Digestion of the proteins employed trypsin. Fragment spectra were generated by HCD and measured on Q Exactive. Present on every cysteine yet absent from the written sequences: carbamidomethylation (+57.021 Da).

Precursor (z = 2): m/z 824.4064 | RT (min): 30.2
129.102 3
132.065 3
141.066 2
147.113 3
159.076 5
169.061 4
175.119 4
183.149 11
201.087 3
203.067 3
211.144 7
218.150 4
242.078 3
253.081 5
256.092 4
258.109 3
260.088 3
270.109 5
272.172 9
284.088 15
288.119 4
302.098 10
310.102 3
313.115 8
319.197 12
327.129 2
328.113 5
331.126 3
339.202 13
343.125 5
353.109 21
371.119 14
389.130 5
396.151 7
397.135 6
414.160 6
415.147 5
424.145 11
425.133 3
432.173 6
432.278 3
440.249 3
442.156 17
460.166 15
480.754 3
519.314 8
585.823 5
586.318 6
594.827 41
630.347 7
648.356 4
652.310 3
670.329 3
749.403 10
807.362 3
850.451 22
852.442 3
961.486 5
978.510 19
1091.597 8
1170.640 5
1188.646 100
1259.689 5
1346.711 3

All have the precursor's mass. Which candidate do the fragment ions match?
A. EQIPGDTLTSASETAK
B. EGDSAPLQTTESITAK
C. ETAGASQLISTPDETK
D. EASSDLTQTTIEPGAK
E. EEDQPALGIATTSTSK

EGDSAPLQTTESITAK, candidate B. Matched ions (b and y): 4 for A, 18 for B, 1 for C, 4 for D and 1 for E.

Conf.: almost certain, 99%
Ions assigned:
  1188.646 y11
  594.827 y11++
  850.451 y8
  978.510 y9
  442.156 b5-H2O
  460.166 b5
  284.088 b3-H2O
  371.119 b4-H2O
  339.202 internal PLQ
  319.197 y3
  183.149 internal PL-CO
  302.098 b3
  749.403 y7
  1091.597 y10
  519.314 y5
  630.347 y12++
  211.144 internal PL
  432.173 a5
  586.318 y11-NH3++
  1259.689 y12
  961.486 y9-NH3
  389.130 b4
  1170.640 y11-H2O
  585.823 y11-H2O++
  159.076 a2
  648.356 y6
  218.150 y2
  169.061 b2-H2O
  440.249 internal PLQT
  147.113 y1
  1346.711 y13
  260.088 internal GDS
  242.078 internal GDS-H2O
  203.067 internal DS
  331.126 internal GDSA
  432.278 y4
  480.754 y9-H2O++
  129.102 y1-H2O